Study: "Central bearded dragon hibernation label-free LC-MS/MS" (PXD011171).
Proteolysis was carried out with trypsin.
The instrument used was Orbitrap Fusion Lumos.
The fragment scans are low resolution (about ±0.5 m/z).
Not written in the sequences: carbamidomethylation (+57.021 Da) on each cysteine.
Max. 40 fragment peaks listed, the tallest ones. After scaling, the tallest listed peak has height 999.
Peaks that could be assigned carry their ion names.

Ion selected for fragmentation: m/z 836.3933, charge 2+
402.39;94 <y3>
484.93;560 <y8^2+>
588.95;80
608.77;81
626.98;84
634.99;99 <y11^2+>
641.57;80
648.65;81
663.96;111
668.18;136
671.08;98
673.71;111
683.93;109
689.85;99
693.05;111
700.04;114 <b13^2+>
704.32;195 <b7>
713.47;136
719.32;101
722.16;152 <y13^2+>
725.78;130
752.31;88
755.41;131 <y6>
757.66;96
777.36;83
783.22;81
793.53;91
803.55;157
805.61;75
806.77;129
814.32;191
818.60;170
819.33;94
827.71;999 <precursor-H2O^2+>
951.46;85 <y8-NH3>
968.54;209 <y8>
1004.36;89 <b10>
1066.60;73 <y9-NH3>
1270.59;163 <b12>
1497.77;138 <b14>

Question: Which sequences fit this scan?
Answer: TQSSGQDGRSHEQVR 0.99

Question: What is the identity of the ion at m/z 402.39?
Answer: m/z 402.39 represents y3, namely the last 3 residues (QVR), charge 1+.